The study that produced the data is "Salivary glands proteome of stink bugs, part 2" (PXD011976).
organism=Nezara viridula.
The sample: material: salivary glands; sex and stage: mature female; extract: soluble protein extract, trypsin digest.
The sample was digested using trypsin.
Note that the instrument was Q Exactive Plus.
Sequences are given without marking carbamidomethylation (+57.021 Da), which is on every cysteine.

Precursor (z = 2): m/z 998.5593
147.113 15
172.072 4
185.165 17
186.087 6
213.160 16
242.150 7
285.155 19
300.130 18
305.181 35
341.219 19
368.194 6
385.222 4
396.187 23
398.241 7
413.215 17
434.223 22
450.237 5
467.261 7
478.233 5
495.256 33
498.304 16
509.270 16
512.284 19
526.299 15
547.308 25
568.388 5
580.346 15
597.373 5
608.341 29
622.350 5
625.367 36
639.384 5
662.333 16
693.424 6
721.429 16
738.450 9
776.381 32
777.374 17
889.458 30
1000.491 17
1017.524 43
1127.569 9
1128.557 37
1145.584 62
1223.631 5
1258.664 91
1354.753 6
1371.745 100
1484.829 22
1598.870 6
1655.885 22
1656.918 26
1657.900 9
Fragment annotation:
147.113 → y1+
172.072 → internal-GN
185.165 → a2+
186.087 → internal-QG
213.160 → b2+
242.150 → internal-LQ
285.155 → internal-GNI
300.130 → internal-QGN
305.181 → y3+
341.219 → b3+
398.241 → b4+
413.215 → internal-LQGN
434.223 → y4+
495.256 → b5-NH3+
509.270 → y9++
512.284 → b5+
547.308 → y5+
597.373 → a6+
608.341 → b6-NH3+
625.367 → b6+
662.333 → y6+
721.429 → b7-NH3+
738.450 → b7+
776.381 → y7+
889.458 → y8+
1000.491 → y9-NH3+
1017.524 → y9+
1127.569 → y10-H2O+
1128.557 → y10-NH3+
1145.584 → y10+
1258.664 → y11+
1371.745 → y12+
1484.829 → y13+
1598.870 → y14+
1655.885 → y15+
Peptide call: VLQGNILLQQLNDLESAK, probability 0.99
Mods: none | Formula: C87H150N24O29 | Bond coverage: 15 of 17 | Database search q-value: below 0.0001 | Source protein: 26S proteasome non-ATPase regulatory subunit 13 (NEZAVI_LOCUS14712, A0A9P0MYA0) | Location: 121-138 | Measured neutral mass: 1995.104 Da | Order taken from the database: V1-L2, S16-A17